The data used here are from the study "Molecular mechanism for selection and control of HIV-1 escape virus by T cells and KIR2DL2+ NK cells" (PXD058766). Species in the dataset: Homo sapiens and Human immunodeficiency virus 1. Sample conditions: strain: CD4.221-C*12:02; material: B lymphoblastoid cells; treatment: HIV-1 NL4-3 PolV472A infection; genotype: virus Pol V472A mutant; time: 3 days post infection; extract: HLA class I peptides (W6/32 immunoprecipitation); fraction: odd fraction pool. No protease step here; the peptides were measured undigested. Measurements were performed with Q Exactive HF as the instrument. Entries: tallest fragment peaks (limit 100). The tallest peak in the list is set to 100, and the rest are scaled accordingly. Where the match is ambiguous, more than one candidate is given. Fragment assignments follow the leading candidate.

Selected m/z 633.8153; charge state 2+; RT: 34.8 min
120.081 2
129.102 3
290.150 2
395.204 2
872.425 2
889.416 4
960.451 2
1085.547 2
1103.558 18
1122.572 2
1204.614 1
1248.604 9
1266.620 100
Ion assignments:
mz,ion
395.204,y3
290.150,b3
872.425,b8
1085.547,b10
889.416,y7-NH3
960.451,y8-NH3
1266.620,prec
120.081,imm F
Peptide call: AAFAPREEGRY
Reliability: fairly confident
Modifications: none | Elemental formula: C56H83N17O17 | Mass error: +0.6 ppm | Explained intensity: 78% | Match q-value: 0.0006 | Protein match: Transmembrane protein 201 (TMEM201, Q5SNT2) | Species: Homo sapiens | Residues the ladder does not order: A1-F3, A4-E8, G9-R10